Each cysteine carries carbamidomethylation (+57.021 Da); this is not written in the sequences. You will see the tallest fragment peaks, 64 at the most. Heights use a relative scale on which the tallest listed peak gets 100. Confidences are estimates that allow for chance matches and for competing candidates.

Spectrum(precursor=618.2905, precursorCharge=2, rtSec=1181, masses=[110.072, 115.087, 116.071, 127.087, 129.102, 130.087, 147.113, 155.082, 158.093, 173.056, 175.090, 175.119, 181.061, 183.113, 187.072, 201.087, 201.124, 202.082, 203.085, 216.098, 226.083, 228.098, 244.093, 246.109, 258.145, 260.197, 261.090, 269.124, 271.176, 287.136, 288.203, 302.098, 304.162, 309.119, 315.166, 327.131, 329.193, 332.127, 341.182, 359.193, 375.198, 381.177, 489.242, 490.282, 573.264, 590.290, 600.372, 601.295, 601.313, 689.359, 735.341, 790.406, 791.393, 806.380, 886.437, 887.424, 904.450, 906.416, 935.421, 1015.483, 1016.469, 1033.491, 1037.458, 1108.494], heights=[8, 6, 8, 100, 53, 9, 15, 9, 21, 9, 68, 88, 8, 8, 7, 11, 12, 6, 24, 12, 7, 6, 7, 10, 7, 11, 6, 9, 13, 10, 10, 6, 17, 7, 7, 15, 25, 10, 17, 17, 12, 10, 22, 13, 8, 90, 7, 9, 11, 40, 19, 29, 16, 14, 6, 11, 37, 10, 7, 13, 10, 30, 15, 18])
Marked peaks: y1 at 175.119, y2 at 304.162, y3 at 375.198, y4 at 489.242, y5 at 590.290, y6 at 689.359, y7 at 790.406, y8 at 904.450, y9 at 1033.491, b2 at 203.085, b3 at 332.127, y1-NH3 at 158.093, y2-NH3 at 287.136, y5-NH3 at 573.264, y8-H2O at 886.437, y8-NH3 at 887.424, y9-H2O at 1015.483, y9-NH3 at 1016.469, a2 at 175.090, int. TV-H2O at 183.113, int. AE at 201.087, int. TV at 201.124, int. NT at 216.098, int. EN-H2O at 226.083, int. EN at 244.093, int. ME at 261.090, int. NTV at 315.166
Assignment: AMENTVTNAER (prob. 0.99)
Mods: none | Elemental formula: C48H82N16O20S | Theoretical neutral mass: 1234.5612 Da | Mass error: +4.2 ppm | Source protein: CBY1-interacting BAR domain-containing protein 2 (Cibar2, Q3V2J0) | Protein positions: 13-23 | Order taken from the database: A1-M2

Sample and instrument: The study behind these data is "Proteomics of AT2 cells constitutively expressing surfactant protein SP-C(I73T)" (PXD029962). Origin (species): Mus musculus. Digestion enzyme: trypsin. Fragment spectra were generated by HCD and measured on Q Exactive HF.